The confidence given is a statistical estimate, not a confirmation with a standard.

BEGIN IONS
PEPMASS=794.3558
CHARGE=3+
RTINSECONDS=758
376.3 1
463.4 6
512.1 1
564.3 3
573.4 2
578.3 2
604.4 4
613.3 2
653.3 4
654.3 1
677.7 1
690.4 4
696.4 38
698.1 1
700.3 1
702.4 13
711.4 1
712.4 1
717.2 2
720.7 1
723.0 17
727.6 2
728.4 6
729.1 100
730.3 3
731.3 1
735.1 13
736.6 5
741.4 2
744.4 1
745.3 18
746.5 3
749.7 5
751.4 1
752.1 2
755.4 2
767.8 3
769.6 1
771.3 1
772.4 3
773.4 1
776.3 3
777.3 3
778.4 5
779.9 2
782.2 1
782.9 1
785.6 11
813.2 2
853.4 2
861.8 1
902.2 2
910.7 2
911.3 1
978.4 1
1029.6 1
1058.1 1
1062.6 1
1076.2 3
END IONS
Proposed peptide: (+229.16)-RK(+229.16)SLS(+79.97)DS(+79.97)ES(+79.97)DDSK(+229.16) (low, 40%); or (+229.16)-RK(+229.16)S(+79.97)LS(+79.97)DSES(+79.97)DDSK(+229.16) (very low, 25%); or (+229.16)-RK(+229.16)S(+79.97)LSDS(+79.97)ES(+79.97)DDSK(+229.16) (very low, 10%); or (+229.16)-RK(+229.16)S(+79.97)LS(+79.97)DS(+79.97)ESDDSK(+229.16) (very low, 10%)
Positional isomers that this scan does not fully resolve.
Protein's organism: Homo sapiens
Assigned peaks for the first candidate: 463.4 y2, 578.3 y3, 776.3 y10²⁺, 613.3 b6²⁺, 696.4 b7²⁺, 564.3 b6-H3PO4²⁺, 604.4 b6-H2O²⁺

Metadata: Taxon: Homo sapiens. Conditions of this sample: strain: HEK293T; material: cells; extract: phosphopeptide enrichment (Fe-NTA); fraction: 4. Digestion: trypsin. Spectra were recorded on Orbitrap Fusion Lumos using CID fragmentation. Low-resolution MS/MS; allow 0.5 m/z on fragment masses.